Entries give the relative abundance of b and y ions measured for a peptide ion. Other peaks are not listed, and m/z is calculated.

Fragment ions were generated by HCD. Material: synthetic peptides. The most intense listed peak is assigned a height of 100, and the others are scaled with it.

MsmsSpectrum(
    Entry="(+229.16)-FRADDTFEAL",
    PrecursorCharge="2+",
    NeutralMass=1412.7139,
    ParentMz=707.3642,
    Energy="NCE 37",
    data=[
    (1282.627, 1, "b9"),
    (1211.589, 10, "b8"),
    (1082.547, 7, "b7"),
    (1037.490, 2, "y9"),
    (935.478, 7, "b6"),
    (834.431, 13, "b5"),
    (719.404, 6, "b4"),
    (641.817, 25, "b9++"),
    (606.298, 100, "b8++"),
    (541.777, 23, "b7++"),
    (533.340, 2, "b2"),
    (468.243, 17, "b6++"),
    (417.719, 67, "b5++"),
    (377.239, 4, "b1"),
    (203.139, 14, "y2"),
    (132.102, 19, "y1")
]
)

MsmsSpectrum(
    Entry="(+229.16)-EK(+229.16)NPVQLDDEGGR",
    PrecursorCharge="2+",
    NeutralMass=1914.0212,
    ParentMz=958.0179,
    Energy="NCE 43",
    data=[
    (1740.917, 1, "b12"),
    (1199.565, 2, "y11"),
    (1154.693, 2, "b6"),
    (1085.522, 10, "y10"),
    (1026.635, 3, "b5"),
    (988.469, 2, "y9"),
    (927.566, 8, "b4"),
    (889.401, 3, "y8"),
    (830.514, 30, "b3"),
    (761.342, 5, "y7"),
    (749.419, 1, "b9++"),
    (716.471, 15, "b2"),
    (648.258, 7, "y6"),
    (577.850, 5, "b6++"),
    (533.231, 52, "y5"),
    (418.204, 100, "y4"),
    (359.213, 38, "b1"),
    (289.162, 64, "y3"),
    (232.140, 7, "y2"),
    (175.119, 49, "y1")
]
)

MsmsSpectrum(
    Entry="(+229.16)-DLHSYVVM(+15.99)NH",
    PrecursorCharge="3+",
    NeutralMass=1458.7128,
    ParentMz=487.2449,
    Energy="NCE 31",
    data=[
    (944.504, 3, "b6"),
    (865.387, 15, "y7"),
    (845.435, 3, "b5"),
    (778.355, 12, "y6"),
    (682.372, 11, "b4"),
    (615.292, 26, "y5"),
    (595.807, 7, "b8++"),
    (595.340, 25, "b3"),
    (558.269, 4, "y9++"),
    (522.290, 15, "b7++"),
    (516.224, 32, "y4"),
    (501.727, 5, "y8++"),
    (472.756, 66, "b6++"),
    (458.281, 100, "b2"),
    (423.221, 46, "b5++"),
    (417.155, 18, "y3"),
    (345.197, 54, "b1"),
    (341.690, 87, "b4++"),
    (308.150, 2, "y5++"),
    (298.174, 89, "b3++"),
    (270.120, 22, "y2"),
    (156.077, 48, "y1")
]
)

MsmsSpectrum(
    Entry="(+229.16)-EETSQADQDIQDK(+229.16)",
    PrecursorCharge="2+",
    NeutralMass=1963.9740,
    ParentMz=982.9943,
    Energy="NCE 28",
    data=[
    (1606.776, 7, "y12"),
    (1589.713, 27, "b12"),
    (1477.733, 10, "y11"),
    (1474.686, 7, "b11"),
    (1376.686, 11, "y10"),
    (1346.627, 14, "b10"),
    (1289.653, 5, "y9"),
    (1233.543, 56, "b9"),
    (1161.595, 21, "y8"),
    (1118.516, 10, "b8"),
    (1090.558, 19, "y7"),
    (990.458, 57, "b7"),
    (975.531, 37, "y6"),
    (875.431, 18, "b6"),
    (847.472, 16, "y5"),
    (804.394, 28, "b5"),
    (732.445, 46, "y4"),
    (676.335, 17, "b4"),
    (619.361, 29, "y3"),
    (589.303, 17, "b3"),
    (491.303, 22, "y2"),
    (488.255, 32, "b2"),
    (376.276, 100, "y1"),
    (359.213, 25, "b1")
]
)

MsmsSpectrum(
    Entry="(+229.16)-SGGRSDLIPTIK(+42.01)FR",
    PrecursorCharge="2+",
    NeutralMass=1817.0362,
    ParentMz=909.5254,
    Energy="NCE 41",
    data=[
    (1213.674, 11, "b10"),
    (1029.646, 34, "y8"),
    (1015.573, 13, "b8"),
    (916.561, 8, "y7"),
    (902.489, 22, "b7"),
    (803.477, 39, "y6"),
    (789.405, 82, "b6"),
    (674.378, 9, "b5"),
    (607.341, 18, "b10++"),
    (605.377, 11, "y4"),
    (587.346, 13, "b4"),
    (556.817, 8, "b9++"),
    (508.290, 23, "b8++"),
    (492.293, 15, "y3"),
    (451.748, 24, "b7++"),
    (431.245, 14, "b3"),
    (374.224, 17, "b2"),
    (322.187, 22, "y2"),
    (317.202, 27, "b1"),
    (175.119, 100, "y1")
]
)

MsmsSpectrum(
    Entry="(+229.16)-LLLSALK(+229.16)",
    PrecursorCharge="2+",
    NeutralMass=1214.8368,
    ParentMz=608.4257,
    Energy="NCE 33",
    data=[
    (873.597, 69, "y6"),
    (840.576, 25, "b6"),
    (760.513, 75, "y5"),
    (727.492, 28, "b5"),
    (656.454, 31, "b4"),
    (647.429, 97, "y4"),
    (569.422, 73, "b3"),
    (560.397, 34, "y3"),
    (489.360, 32, "y2"),
    (456.338, 96, "b2"),
    (376.276, 52, "y1"),
    (343.254, 100, "b1")
]
)

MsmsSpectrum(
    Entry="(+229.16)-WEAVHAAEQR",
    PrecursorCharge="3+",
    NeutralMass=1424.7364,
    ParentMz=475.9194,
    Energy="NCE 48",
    data=[
    (715.398, 16, "b4"),
    (711.353, 6, "y6"),
    (616.329, 55, "b3"),
    (574.294, 29, "y5"),
    (545.292, 100, "b2"),
    (503.257, 14, "y4"),
    (432.220, 3, "y3"),
    (426.732, 3, "b5++"),
    (416.250, 27, "b1"),
    (356.180, 2, "y6++"),
    (303.178, 30, "y2"),
    (175.119, 23, "y1")
]
)

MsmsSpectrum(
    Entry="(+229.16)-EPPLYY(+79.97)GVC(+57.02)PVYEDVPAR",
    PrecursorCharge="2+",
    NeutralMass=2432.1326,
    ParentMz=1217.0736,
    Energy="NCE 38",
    data=[
    (1880.829, 4, "y15"),
    (1767.745, 4, "y14"),
    (1604.682, 4, "y13"),
    (1361.652, 18, "y12"),
    (1304.630, 5, "y11"),
    (1228.585, 3, "b8"),
    (1205.562, 17, "y10"),
    (1129.517, 4, "b7"),
    (1045.531, 27, "y9"),
    (1037.971, 26, "y17++"),
    (989.444, 5, "y16++"),
    (849.410, 10, "y7"),
    (829.466, 8, "b5"),
    (686.347, 5, "y6"),
    (666.402, 15, "b4"),
    (557.304, 12, "y5"),
    (553.318, 2, "b3"),
    (456.266, 17, "b2"),
    (442.277, 100, "y4"),
    (359.213, 95, "b1"),
    (343.209, 37, "y3"),
    (246.156, 2, "y2"),
    (175.119, 21, "y1")
]
)

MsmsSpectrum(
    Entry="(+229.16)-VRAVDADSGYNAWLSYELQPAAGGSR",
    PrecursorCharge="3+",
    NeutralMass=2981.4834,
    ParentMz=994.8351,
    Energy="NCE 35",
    data=[
    (1719.845, 4, "y16"),
    (1534.765, 12, "y14"),
    (1448.733, 24, "b12"),
    (1377.696, 12, "b11"),
    (1348.686, 42, "y13"),
    (1263.653, 9, "b10"),
    (1235.601, 77, "y12"),
    (1148.569, 29, "y11"),
    (1100.590, 13, "b9"),
    (1064.021, 10, "b17++"),
    (999.500, 2, "b16++"),
    (956.536, 18, "b7"),
    (917.968, 8, "b15++"),
    (874.452, 13, "b14++"),
    (856.464, 34, "y9"),
    (841.509, 2, "b6"),
    (817.910, 24, "b13++"),
    (770.472, 19, "b5"),
    (743.379, 21, "y8"),
    (724.870, 90, "b12++"),
    (689.352, 100, "b11++"),
    (632.330, 27, "b10++"),
    (615.321, 75, "y7"),
    (550.799, 14, "b9++"),
    (522.288, 2, "b8++"),
    (518.268, 5, "y6"),
    (478.772, 26, "b7++"),
    (447.231, 8, "y5"),
    (385.740, 16, "b5++"),
    (376.194, 11, "y4"),
    (328.226, 6, "b4++"),
    (319.172, 3, "y3"),
    (308.164, 3, "y7++"),
    (262.151, 3, "y2"),
    (175.119, 9, "y1")
]
)